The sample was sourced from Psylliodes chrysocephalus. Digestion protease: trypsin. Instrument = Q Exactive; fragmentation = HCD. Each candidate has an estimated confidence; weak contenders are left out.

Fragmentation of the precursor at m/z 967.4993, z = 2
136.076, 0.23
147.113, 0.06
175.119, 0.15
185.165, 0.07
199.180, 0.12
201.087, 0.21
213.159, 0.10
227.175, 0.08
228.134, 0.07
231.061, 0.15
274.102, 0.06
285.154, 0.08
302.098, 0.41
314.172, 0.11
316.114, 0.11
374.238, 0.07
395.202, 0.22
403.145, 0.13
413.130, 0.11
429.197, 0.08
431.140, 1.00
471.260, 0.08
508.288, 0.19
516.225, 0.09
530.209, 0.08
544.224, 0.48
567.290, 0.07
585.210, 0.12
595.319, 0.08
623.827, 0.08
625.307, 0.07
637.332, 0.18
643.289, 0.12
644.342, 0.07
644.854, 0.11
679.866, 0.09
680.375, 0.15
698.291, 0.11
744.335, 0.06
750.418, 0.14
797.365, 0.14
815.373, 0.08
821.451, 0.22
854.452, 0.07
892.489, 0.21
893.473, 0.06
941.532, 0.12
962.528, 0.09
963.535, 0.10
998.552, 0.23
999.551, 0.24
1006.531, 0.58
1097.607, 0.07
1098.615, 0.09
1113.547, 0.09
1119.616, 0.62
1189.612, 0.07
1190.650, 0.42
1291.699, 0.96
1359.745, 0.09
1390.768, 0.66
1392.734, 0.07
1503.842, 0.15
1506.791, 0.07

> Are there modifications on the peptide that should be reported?
No, none.

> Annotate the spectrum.
175.119 → y(1)
395.202 → y(3)
508.288 → y(4)
637.332 → y(5)
750.418 → y(6)
821.451 → y(7)
892.489 → y(8)
1006.531 → y(9)
1119.616 → y(10)
1190.650 → y(11)
1291.699 → y(12)
1390.768 → y(13)
1503.842 → y(14)
231.061 → b(2)
302.098 → b(3)
431.140 → b(4)
544.224 → b(5)
643.289 → b(6)
744.335 → b(7)
815.373 → b(8)
1113.547 → b(11)
413.130 → b(4)-H2O
797.365 → b(8)-H2O
274.102 → a(3)
403.145 → a(4)
185.165 → internal IV-CO
201.087 → internal AE
213.159 → internal IV
228.134 → internal LN
314.172 → internal AEI
316.114 → internal DAE
429.197 → internal DAEI
136.076 → imm(Y)

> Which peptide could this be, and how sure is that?
1. DDAEIVTALNAALELGYR, 0.99

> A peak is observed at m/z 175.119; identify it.
Ion y(1) is the peak at m/z 175.119: the last residue (R), charge 1+.

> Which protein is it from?
NADP-dependent oxidoreductase domain-containing protein (PSYICH_LOCUS2771, A0A9P0G7Y2), residues 24 to 41.

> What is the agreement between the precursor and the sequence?
The theoretical m/z is 967.4969, which gives an error of +2.5 ppm.

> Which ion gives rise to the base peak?
Identity of m/z 431.140: b(4) - the first 4 residues (DDAE), charge 1+.